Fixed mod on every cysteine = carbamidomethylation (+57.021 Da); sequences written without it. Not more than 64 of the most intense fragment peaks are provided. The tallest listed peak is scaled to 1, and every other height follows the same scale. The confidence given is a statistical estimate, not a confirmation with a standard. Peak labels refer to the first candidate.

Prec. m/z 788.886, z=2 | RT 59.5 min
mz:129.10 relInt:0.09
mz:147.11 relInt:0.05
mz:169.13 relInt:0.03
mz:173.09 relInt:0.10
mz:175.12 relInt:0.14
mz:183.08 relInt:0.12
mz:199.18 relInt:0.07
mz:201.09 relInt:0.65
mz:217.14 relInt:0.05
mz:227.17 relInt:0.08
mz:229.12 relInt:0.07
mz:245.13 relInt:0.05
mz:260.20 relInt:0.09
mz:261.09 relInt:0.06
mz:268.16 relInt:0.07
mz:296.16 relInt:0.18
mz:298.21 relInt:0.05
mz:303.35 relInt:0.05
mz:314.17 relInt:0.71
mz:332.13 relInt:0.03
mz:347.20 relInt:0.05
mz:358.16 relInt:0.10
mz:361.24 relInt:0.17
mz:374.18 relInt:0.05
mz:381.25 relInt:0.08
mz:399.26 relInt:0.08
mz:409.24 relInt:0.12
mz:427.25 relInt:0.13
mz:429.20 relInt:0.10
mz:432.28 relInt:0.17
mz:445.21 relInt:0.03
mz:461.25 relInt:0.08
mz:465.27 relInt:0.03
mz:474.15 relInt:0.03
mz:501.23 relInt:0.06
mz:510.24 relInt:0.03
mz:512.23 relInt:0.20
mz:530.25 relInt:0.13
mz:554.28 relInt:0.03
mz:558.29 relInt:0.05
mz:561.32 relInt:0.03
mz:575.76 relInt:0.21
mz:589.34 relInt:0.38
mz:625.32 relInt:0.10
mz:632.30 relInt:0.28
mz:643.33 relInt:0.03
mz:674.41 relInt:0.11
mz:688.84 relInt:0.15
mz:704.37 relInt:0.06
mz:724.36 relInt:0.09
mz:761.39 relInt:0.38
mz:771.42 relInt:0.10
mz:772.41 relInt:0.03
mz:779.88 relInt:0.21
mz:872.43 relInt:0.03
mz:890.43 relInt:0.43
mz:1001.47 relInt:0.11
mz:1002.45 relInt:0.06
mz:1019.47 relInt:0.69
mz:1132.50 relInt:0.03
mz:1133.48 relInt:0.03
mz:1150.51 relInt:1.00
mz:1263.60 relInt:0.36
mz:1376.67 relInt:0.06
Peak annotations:
  175.12 y1
  347.20 y3
  461.25 y4
  589.34 y5
  704.37 y6
  761.39 y7
  890.43 y8
  1019.47 y9
  510.24 y9 2+
  1150.51 y10
  575.76 y10 2+
  1263.60 y11
  632.30 y11 2+
  1376.67 y12
  688.84 y12 2+
  724.36 y13 2+
  201.09 b2
  314.17 b3
  427.25 b4
  558.29 b5
  872.43 y8-H2O
  1001.47 y9-H2O
  1002.45 y9-NH3
  501.23 y9-H2O 2+
  1132.50 y10-H2O
  1133.48 y10-NH3
  183.08 b2-H2O
  296.16 b3-H2O
  409.24 b4-H2O
  173.09 a2
  399.26 a4
  779.88 prec-H2O 2+
  199.18 int(LL-CO)
  217.14 int(LM-CO)
  227.17 int(LL)
  245.13 int(LM)
  261.09 int(ME)
  298.21 int(ALL)
  374.18 int(LME)
Proposed peptides:
  EALLMEEGDKNATR, probability 0.99
Formula: C64H109N19O25S
Intensity explained: 79%
Backbone bonds with an ion: 12 of 13
Order not fixed by the main ion series: A12-T13

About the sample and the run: Conditions of this sample: organism: microbial mat metagenome (Epsilon- and Gammaproteobacteria); material: filamentous microbial biofilm; setting: shallow-water marine gas vent, about 3 m depth; extract: total protein, Laemmli buffer and urea, in-gel trypsin digest; method: label-free nanoLC-MS/MS, C18, Q Exactive HF, data-dependent acquisition. The peptides come from proteins digested with trypsin.